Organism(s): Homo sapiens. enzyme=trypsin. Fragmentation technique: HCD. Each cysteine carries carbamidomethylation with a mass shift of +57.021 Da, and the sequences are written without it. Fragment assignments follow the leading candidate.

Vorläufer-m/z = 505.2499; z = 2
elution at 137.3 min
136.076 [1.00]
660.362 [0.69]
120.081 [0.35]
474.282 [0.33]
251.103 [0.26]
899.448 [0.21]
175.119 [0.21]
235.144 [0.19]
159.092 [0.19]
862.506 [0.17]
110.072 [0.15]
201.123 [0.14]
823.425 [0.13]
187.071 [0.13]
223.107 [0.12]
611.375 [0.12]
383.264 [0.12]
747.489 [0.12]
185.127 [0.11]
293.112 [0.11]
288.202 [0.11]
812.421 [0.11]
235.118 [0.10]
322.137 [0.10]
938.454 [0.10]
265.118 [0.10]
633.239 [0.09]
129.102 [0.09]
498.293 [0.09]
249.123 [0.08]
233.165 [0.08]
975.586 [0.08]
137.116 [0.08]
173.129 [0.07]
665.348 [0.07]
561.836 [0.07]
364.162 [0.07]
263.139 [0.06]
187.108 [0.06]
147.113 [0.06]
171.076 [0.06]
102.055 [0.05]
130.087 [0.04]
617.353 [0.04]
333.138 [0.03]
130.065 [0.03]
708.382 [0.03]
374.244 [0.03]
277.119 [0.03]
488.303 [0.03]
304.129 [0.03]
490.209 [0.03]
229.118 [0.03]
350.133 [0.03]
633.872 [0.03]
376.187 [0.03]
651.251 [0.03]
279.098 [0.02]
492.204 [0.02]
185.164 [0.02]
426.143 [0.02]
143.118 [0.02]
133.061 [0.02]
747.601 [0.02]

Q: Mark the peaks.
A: 175.119 y1 +R, 288.202 y2 +L, 474.282 y3 +W, 660.362 y4 +W, 823.425 y5 +Y, 938.454 y6 +N(deam), 187.071 b2 +AN(deam), 350.133 b3 +Y, 322.137 a3, 251.103 int N(deam)Y-28, 279.098 int N(deam)Y, 136.076 imm(Y), 159.092 imm(W)

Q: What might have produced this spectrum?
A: AN(deam)YWWLR
Conf.: 99%

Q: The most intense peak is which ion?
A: You are looking at imm(Y) at m/z 136.076, which corresponds to the immonium ion of tyrosine.

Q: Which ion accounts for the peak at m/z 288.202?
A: That peak, m/z 288.202, is y2: the last 2 residues (LR), charge 1+.

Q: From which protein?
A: Bifunctional purine biosynthesis protein ATIC (ATIC, P31939), residues 462 to 468.

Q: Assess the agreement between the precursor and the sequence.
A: Error in ppm: +3.5 (calculated m/z 505.2482).